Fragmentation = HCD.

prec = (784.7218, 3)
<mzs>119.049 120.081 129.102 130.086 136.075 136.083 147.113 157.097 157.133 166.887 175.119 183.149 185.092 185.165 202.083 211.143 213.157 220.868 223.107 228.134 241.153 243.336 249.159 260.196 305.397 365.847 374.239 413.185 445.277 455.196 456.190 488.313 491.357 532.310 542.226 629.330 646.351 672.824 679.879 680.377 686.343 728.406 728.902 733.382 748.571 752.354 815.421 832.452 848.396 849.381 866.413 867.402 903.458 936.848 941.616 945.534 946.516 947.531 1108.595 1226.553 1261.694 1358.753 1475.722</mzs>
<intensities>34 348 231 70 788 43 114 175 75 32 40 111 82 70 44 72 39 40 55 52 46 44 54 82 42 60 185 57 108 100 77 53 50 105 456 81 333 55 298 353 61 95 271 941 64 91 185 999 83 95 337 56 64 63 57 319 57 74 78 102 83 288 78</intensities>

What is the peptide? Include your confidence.
1. SPPMEPLNFGSSYIVSNSANLK | secure

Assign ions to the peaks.
F immonium: 120.081
y1-H2O: 129.102
y1-NH3: 130.086
Y immonium: 136.075
y1: 147.113
a2: 157.097
int PL-CO: 183.149
b2: 185.092
int IV-CO: 185.165
int SN: 202.083
int PL: 211.143
int IV: 213.157
int LN: 228.134
y2: 260.196
y3: 374.239
b4: 413.185
y4: 445.277
int PPME: 455.196
y5: 532.310
b5: 542.226
y6-NH3: 629.330
y6: 646.351
y7: 733.382
y8-NH3: 815.421
y8: 832.452
b8-H2O: 848.396
b8-NH3: 849.381
b8: 866.413
y9: 945.534
y10: 1108.595
b12-H2O: 1226.553

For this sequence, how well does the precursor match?
Against the calculated m/z of 784.7229, the error is -1.3 ppm.

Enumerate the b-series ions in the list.
b2, b4, b5 and b8.

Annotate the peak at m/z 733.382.
The ion at m/z 733.382 is y7, corresponding to the last 7 residues (SNSANLK), charge 1+.

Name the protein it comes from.
Caspase recruitment domain-containing protein 8 (CARD8, Q9Y2G2), residues 362 to 383.